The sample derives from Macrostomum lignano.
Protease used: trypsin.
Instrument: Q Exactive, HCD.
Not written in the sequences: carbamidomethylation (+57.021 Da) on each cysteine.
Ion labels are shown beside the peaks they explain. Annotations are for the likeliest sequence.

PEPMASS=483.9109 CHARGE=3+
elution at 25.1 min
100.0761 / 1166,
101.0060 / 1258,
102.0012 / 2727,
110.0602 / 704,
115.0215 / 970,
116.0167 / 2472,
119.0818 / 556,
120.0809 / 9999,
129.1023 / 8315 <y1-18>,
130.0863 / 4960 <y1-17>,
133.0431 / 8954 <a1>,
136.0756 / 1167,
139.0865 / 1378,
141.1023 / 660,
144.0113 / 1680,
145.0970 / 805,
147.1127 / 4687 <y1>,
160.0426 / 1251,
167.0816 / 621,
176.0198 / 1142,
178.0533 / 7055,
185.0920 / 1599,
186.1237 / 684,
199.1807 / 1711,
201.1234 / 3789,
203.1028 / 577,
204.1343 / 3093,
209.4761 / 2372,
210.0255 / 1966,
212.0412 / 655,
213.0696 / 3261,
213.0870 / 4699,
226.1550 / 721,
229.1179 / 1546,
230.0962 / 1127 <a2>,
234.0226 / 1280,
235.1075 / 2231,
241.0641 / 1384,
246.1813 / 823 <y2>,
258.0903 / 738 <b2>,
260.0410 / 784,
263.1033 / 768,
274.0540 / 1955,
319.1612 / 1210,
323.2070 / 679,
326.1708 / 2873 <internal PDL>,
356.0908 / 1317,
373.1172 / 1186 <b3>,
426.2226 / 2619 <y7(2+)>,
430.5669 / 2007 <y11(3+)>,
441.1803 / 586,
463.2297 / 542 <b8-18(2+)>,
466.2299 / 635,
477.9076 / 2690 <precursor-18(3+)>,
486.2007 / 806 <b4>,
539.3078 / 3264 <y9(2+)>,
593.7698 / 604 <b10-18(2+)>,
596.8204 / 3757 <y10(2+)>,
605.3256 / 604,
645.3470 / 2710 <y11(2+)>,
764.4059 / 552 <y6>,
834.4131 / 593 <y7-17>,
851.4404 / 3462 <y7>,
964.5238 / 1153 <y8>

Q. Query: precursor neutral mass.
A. 1448.711 Da, from (m/z − 1.00728) × 3.

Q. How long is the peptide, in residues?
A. The peptide has 12 residues.

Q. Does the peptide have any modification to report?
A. No, none to report.

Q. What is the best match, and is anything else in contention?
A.
* CPDLISTRTCVK - 99%